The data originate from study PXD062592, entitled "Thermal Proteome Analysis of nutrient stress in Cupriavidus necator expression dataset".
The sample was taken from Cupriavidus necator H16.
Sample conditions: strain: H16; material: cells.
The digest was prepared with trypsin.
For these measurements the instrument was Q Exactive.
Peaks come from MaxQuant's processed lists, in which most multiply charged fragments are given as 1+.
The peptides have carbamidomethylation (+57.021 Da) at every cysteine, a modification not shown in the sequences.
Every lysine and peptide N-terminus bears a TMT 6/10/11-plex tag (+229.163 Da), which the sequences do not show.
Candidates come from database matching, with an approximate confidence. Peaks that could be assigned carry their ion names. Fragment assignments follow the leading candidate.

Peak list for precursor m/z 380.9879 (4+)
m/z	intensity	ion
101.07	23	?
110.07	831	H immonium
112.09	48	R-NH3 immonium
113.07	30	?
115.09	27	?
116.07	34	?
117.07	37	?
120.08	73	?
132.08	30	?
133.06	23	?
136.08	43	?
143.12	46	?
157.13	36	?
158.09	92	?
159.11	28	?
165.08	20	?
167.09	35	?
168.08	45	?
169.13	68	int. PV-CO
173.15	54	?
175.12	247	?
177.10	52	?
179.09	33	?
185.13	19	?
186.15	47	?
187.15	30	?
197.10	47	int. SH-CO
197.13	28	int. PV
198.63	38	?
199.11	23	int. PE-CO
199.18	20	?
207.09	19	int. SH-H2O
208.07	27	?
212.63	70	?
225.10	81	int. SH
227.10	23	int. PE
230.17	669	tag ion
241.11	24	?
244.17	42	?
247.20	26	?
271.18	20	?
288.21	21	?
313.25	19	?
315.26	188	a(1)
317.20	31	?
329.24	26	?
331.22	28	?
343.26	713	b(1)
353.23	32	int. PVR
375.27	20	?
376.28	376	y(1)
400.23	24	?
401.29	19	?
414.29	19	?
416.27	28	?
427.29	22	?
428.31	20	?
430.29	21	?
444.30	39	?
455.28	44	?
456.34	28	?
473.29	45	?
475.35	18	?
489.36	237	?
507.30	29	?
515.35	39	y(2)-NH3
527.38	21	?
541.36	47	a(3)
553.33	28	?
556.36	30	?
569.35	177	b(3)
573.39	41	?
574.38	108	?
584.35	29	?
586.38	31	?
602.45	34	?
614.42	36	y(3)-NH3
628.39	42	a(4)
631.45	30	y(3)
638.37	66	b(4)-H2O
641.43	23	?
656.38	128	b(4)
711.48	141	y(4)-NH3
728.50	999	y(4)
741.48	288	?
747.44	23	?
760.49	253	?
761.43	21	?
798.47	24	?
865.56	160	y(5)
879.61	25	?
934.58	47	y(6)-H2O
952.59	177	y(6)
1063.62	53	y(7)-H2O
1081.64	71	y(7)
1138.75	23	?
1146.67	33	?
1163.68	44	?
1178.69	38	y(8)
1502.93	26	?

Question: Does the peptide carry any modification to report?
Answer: No, nothing to report.

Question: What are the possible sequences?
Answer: LPESHPVRK
P(correct): 99%

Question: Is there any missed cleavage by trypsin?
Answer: 1; cleavage was missed after R8.